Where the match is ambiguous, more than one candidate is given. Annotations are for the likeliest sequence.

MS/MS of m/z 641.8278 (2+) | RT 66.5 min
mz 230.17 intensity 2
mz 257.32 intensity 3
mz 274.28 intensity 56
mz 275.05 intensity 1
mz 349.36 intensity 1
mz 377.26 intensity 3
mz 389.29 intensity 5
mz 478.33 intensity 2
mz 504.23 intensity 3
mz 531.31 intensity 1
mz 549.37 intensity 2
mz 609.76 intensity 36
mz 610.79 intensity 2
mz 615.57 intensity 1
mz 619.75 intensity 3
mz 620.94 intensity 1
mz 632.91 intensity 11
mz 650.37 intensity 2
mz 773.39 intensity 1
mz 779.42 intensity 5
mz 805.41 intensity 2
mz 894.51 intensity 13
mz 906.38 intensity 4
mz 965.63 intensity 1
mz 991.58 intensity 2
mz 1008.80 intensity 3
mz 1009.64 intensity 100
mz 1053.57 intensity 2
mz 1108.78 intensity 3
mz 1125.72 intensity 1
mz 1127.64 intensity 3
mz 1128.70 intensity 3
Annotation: 257.32: y2-17, 274.28: y2, 377.26: b1, 389.29: y3, 478.33: b2, 504.23: y4, 531.31: b3-18, 549.37: b3, 632.91: prec-18^2+, 650.37: b4, 779.42: b5, 894.51: b6, 906.38: y8, 991.58: b7-18, 1009.64: b7
ID: (+229.16)-FTATEDDVR [very high]
Mods: a TMT 6/10/11-plex tag on the N-terminus
Molecular formula: C52[13C]4H88N13[15N]O20
Calculated mass: 1281.6404 Da
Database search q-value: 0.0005
Source protein: RNA binding protein (PAPYR_1901, A0ABQ8UYD9)
Residues: 121-129
Peptide ends: one end was not made by the enzyme

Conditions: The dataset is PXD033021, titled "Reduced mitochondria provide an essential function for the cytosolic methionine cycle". Organism: Paratrimastix pyriformis. The study maps the subcellular proteome of the free-living anaerobic flagellate Paratrimastix pyriformis, which has reduced mitochondria, using LOPIT. Differential centrifugation fractions were TMT-labelled, pooled into one multiplex and split into high-pH reversed-phase fractions, to assign proteins to organelles including those of one-carbon folate metabolism. Sample conditions: material: cells; tmt channels: differential centrifugation subcellular fractions (LOPIT). Proteolysis was carried out with trypsin. Setup: Orbitrap Fusion, CID. Expect fragment mass errors of up to 0.5 m/z.